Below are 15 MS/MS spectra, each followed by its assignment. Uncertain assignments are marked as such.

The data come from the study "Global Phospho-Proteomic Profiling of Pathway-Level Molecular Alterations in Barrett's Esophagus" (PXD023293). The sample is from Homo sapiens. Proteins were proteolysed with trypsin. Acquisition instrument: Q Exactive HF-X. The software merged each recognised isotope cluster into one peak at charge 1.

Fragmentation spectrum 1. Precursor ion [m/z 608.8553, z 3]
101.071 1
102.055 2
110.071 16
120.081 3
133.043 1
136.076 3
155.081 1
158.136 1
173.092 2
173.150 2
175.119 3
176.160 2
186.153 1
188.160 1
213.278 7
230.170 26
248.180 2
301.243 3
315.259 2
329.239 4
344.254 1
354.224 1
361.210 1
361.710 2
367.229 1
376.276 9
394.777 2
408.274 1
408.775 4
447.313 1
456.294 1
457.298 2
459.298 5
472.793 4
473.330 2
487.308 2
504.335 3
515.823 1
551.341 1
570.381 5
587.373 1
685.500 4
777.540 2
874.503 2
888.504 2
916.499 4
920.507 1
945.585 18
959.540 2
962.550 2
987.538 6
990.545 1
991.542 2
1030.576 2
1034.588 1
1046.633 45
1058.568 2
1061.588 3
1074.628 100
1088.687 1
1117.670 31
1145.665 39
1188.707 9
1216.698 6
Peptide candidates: unknown

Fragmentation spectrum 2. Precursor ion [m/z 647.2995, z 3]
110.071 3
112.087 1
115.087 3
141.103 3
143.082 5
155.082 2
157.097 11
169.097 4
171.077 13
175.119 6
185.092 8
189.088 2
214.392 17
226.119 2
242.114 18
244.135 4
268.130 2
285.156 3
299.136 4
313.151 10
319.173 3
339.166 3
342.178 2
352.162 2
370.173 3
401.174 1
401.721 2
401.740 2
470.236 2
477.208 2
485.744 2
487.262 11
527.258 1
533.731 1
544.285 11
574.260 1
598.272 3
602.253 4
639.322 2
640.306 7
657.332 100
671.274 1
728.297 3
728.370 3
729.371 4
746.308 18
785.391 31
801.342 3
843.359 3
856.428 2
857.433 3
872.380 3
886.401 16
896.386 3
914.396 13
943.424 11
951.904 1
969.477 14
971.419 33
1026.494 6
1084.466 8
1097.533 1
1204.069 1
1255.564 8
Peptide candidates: no confident match

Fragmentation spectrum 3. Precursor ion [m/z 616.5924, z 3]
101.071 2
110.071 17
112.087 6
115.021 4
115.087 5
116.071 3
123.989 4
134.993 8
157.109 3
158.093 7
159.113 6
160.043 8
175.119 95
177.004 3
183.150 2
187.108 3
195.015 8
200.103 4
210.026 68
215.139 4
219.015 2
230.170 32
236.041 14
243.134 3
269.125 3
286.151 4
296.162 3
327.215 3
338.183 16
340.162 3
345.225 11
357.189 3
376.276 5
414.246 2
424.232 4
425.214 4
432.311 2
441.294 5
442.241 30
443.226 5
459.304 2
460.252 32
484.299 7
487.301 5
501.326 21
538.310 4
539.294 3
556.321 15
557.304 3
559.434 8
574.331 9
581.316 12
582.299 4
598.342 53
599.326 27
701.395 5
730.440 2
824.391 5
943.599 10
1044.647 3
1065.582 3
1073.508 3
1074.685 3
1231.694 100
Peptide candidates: not identified

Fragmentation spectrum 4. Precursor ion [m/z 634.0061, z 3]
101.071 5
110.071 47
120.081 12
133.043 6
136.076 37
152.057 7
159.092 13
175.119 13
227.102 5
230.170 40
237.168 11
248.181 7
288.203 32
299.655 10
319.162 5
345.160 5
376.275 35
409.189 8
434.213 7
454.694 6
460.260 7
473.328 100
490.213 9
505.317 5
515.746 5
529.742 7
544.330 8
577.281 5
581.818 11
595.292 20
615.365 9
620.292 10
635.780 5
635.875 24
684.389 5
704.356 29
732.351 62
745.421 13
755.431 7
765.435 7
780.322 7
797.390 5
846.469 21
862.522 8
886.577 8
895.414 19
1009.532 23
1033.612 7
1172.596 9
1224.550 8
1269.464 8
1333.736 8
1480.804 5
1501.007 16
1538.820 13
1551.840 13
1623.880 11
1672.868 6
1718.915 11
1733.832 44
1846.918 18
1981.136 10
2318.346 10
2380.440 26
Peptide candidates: no peptide assigned

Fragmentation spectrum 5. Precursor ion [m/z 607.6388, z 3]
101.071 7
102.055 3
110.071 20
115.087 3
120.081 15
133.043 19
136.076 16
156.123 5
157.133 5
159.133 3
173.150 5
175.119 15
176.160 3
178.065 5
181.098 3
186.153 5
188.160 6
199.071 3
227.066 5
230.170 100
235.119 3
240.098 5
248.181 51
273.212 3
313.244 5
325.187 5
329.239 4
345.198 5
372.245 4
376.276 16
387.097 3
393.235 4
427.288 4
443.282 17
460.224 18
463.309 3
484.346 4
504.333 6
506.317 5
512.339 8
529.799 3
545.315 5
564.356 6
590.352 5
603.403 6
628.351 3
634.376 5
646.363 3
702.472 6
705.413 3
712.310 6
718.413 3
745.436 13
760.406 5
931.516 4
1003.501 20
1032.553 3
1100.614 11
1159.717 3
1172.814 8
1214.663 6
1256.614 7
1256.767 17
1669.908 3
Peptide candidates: {"(tmt)-DLC(cam)RDNRPENFR": "30%"}
Peaks accounted for: imm. E at 102.055, imm. F at 120.081, imm. C(cam) at 133.043, y(1) at 175.119, tag ion at 230.170, b(1) at 345.198, b(6) at 1003.501, b(8) at 1256.614

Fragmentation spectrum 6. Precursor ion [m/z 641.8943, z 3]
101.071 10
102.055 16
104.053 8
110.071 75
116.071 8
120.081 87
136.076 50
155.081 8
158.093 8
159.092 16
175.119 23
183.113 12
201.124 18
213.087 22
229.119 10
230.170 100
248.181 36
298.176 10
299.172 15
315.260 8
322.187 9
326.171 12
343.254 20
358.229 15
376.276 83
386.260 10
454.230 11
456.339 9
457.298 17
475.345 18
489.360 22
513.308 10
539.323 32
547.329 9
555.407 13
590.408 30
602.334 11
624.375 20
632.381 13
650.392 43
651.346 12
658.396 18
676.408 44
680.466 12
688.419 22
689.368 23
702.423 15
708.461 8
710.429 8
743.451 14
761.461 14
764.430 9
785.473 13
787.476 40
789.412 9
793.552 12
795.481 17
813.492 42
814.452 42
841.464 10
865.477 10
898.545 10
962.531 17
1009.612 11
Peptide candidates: no confident match

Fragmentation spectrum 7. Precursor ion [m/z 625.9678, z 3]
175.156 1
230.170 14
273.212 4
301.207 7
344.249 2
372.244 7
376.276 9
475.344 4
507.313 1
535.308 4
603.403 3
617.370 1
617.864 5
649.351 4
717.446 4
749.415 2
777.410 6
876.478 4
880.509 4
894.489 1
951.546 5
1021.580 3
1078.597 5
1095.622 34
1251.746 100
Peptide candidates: none found

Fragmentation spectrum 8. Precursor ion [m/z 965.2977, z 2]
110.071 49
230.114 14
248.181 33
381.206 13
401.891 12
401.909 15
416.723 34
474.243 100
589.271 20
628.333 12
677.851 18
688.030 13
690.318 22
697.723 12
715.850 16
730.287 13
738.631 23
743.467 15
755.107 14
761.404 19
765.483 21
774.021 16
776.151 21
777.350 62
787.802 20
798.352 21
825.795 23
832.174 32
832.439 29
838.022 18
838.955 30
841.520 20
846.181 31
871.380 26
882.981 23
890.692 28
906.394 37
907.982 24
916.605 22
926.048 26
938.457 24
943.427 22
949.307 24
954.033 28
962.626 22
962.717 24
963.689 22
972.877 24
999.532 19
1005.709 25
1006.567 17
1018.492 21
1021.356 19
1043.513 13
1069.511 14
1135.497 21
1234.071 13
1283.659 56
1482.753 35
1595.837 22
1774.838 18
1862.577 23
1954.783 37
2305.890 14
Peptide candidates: unknown

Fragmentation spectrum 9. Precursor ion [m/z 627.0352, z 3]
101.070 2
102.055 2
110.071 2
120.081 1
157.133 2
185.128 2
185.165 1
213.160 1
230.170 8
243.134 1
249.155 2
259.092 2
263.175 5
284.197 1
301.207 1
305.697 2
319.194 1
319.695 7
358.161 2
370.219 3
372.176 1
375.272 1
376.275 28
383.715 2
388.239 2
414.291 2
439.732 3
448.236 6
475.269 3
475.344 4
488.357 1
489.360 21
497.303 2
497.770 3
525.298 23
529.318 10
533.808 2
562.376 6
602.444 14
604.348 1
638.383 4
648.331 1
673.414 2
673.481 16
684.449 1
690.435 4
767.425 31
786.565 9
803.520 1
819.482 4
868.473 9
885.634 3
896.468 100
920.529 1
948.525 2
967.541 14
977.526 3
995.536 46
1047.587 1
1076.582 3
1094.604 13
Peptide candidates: {"(tmt)-SK(tmt)EQMQAELK(tmt)": "50%"}
Peaks accounted for: imm. Q at 101.070, imm. E at 102.055, tag ion at 230.170, y(1) at 376.275, y(2) at 489.360, y(6) at 948.525, y(7) at 1076.582

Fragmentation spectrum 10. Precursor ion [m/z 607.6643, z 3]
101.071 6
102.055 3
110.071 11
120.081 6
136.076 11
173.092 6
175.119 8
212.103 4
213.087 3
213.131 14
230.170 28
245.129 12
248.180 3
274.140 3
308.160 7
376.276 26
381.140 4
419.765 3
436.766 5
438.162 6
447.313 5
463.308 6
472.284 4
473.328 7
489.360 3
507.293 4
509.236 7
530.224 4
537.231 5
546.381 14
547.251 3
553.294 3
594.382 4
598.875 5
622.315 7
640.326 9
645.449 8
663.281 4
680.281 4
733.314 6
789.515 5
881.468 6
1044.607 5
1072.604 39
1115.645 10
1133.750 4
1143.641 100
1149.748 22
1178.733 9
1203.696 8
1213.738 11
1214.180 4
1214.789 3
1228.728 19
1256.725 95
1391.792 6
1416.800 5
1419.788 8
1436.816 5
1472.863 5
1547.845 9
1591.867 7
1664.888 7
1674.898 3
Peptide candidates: no confident match

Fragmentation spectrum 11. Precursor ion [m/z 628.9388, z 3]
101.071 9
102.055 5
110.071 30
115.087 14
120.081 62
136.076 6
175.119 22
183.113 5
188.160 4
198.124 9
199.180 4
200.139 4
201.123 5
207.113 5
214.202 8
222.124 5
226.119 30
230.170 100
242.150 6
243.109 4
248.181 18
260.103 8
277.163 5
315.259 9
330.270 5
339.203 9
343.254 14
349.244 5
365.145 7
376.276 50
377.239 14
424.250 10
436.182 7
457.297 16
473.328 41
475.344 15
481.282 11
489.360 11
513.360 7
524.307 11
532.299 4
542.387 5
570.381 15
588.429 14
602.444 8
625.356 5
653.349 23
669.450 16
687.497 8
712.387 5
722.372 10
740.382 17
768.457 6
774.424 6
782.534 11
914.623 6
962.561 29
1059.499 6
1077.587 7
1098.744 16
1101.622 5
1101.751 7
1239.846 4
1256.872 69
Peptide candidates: unidentified

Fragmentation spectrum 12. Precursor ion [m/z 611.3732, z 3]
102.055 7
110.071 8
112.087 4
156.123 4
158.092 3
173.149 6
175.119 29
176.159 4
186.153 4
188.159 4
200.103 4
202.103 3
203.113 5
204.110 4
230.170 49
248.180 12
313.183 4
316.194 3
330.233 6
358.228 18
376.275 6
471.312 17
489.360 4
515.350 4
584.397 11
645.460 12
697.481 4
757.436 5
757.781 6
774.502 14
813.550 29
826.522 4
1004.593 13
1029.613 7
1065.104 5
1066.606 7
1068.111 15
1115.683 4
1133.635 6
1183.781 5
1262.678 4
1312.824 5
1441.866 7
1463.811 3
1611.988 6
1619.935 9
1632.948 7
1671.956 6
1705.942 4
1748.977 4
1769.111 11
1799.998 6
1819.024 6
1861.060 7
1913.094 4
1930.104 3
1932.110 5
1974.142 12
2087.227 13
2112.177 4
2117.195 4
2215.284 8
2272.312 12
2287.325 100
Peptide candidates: {"(tmt)-QLLLK(tmt)DM(ox)DLLR": "65%"}
Peaks accounted for: imm. R-NH3 at 112.087, y(1)-NH3 at 158.092, y(1) at 175.119, tag ion at 230.170, a(1) at 330.233, b(1) at 358.228, b(2) at 471.312, b(3) at 584.397, b(4) at 697.481

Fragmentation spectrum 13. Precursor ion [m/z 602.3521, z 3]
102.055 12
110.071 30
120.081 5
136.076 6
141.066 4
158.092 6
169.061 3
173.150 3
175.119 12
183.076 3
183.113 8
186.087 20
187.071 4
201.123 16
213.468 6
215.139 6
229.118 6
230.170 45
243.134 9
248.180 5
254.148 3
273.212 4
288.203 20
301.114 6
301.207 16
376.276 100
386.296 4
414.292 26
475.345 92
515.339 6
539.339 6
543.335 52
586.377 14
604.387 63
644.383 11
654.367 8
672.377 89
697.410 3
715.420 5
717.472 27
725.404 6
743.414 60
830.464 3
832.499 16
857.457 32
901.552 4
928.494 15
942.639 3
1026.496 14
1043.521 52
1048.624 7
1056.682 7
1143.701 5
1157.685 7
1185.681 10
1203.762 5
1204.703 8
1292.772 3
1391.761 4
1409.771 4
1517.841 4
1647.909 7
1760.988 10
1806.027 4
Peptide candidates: no peptide assigned

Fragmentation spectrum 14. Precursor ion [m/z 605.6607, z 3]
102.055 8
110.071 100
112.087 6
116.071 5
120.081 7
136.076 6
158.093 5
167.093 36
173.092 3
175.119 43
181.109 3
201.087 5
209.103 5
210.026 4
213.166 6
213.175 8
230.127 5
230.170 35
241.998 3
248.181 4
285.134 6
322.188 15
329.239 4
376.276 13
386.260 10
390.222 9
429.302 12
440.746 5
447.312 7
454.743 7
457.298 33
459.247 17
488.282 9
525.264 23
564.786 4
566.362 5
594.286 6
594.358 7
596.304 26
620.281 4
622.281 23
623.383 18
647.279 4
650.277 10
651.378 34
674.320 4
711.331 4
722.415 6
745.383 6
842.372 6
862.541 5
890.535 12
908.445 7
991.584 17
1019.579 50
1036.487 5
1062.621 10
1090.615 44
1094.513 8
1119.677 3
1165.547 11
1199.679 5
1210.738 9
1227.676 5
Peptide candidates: not identified

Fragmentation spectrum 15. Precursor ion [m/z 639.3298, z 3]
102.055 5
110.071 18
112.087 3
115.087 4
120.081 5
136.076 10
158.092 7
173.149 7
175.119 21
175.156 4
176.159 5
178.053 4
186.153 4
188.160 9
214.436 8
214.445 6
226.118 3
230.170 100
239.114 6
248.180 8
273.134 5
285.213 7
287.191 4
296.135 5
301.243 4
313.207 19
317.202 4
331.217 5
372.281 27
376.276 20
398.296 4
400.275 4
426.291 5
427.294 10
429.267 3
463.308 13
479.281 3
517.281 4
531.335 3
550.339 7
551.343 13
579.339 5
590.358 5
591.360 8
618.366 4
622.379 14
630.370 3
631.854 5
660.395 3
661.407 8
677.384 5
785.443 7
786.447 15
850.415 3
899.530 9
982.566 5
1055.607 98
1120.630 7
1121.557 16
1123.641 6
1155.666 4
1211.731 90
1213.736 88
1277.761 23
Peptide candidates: not identified